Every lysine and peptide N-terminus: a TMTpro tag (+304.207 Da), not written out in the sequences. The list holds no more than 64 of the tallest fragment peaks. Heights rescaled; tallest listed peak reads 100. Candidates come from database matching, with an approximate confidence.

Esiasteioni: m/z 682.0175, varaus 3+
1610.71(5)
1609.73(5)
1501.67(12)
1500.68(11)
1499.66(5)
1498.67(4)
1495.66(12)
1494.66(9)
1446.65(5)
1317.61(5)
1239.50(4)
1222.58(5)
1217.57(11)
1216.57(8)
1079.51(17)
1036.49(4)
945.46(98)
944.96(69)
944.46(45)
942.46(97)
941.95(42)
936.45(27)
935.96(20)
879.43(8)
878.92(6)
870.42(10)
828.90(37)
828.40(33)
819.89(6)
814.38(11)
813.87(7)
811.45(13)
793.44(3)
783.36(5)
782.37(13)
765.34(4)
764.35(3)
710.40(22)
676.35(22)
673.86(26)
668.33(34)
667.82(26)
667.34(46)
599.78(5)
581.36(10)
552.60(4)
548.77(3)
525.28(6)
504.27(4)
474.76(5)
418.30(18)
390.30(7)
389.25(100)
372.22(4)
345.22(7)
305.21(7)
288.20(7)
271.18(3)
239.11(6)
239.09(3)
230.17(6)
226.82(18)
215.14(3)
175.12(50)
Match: IYETHTGRDYDTLR
Reliability: 99%
Modifications: only the fixed ones
Calculated monoisotopic mass: 2043.0346 Da
Precursor error: -1.9 ppm
Bonds covered: 12 of 13
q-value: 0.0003
Protein: ATP-dependent Clp protease proteolytic subunit (clpP, Q6MH11)
Species: Bdellovibrio bacteriovorus
Order not fixed by the main ion series: G7-R8
Annotation:
y1	175.12
internal TL	215.14
internal TH	239.11
y2-NH3	271.18
y2	288.20
tag ion	305.21
y3-NH3	372.22
y3	389.25
a1	390.30
b1	418.30
b5 2+	474.76
y4	504.27
b6 2+	525.28
y9 2+	548.77
b2	581.36
y5	667.34
y11 2+	667.82
y11 2+ 13C	668.33
parent-NH3 3+	676.35
b3	710.40
y6-H2O	764.35
y6-NH3	765.34
y6	782.37
b4-H2O	793.44
b4	811.45
y13 2+	813.87
y13 2+ 13C	814.38
b11-NH3 2+	819.89
b11 2+	828.40
b11 2+ 13C	828.90
b12-NH3 2+	870.42
b12 2+	878.92
b12 2+ 13C	879.43
y9-NH3	1079.51
y10-NH3	1216.57
y10-NH3 13C	1217.57
y11-NH3	1317.61
y12-NH3	1446.65
y13-NH3	1609.73

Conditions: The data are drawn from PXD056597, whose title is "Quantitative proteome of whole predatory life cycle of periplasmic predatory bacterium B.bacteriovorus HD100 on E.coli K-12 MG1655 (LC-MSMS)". Species sampled: Bdellovibrio bacteriovorus HD100. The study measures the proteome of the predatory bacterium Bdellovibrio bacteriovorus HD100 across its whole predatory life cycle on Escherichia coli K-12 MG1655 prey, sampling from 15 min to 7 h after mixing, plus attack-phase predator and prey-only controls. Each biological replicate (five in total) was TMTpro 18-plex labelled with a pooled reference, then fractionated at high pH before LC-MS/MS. Experimental condition: strain: HD100 and K-12 MG1655; material: cell pellet; genotype: wild type; medium: Ca/HEPES buffer. Proteins were subjected to digestion with trypsin. Acquired on Orbitrap Fusion Lumos.